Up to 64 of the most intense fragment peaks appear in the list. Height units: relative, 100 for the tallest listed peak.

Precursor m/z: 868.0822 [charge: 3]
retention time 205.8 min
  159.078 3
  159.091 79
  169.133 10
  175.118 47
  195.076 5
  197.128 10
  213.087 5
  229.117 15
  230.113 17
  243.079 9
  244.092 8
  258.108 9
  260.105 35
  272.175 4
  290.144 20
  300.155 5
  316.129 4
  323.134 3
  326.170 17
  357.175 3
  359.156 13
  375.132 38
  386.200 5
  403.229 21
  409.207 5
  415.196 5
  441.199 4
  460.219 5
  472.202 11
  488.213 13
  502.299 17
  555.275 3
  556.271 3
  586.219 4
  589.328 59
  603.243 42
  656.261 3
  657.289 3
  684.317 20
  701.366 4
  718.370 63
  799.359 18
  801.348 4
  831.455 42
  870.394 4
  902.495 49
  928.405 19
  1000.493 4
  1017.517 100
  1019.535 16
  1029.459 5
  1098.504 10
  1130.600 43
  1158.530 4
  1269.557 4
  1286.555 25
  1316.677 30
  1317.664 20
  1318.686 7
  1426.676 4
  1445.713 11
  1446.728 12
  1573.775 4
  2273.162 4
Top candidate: MQDLDPVETQEWLDALESVLDR
Probability: 99%
Modifications: none
Formula: C112H176N28O41S
Calculated monoisotopic mass: 2601.2268 Da
Intensity explained: 90%
Cleavages seen: 19 of 21
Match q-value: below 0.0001
Source protein: Pyruvate dehydrogenase E1 component (aceE, Q59637)
Organism: Pseudomonas aeruginosa
Residues the ladder does not order: M1-Q2, P6-V7
Fragment assignments: y9 (1017.517); imm W (159.091); y6 (718.370); y5 (589.328); y8 (902.495); y1 (175.118); y10 (1130.600); b5 (603.243); y7 (831.455); b3 (375.132); b2 (260.105); y11 (1316.677); b11 (1286.555); y3 (403.229); int(PVETQE) (684.317); y2 (290.144); b8 (928.405); b7 (799.359); y4 (502.299); int(LDP) (326.170); int(TQ) (230.113); int(DL) (229.117); b4 (488.213); int(ETQ) (359.156); y12 13C (1446.728); int(QDLD) (472.202); y12 (1445.713); int(PV) (197.128); int(PV-CO) (169.133); b2-NH3 (243.079); int(QE) (258.108); int(QD) (244.092); b9 (1029.459); a4 (460.219); int(LDA) (300.155); int(DP) (213.087); int(WLD) (415.196); y3-NH3 (386.200); b5-NH3 (586.219); int(DLDP) (441.199); y17(2+) (1000.493); y13 (1573.775); int(EW) (316.129); int(QDL) (357.175); int(PVETQ) (555.275)

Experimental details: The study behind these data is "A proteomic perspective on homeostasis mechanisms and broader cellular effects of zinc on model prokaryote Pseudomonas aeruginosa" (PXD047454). This sample is of Pseudomonas aeruginosa PAO1 origin. The sample: material: cells; medium: M9 minimal medium; time: 16 h (mid-log phase). enzyme=trypsin. Acquired on Q Exactive.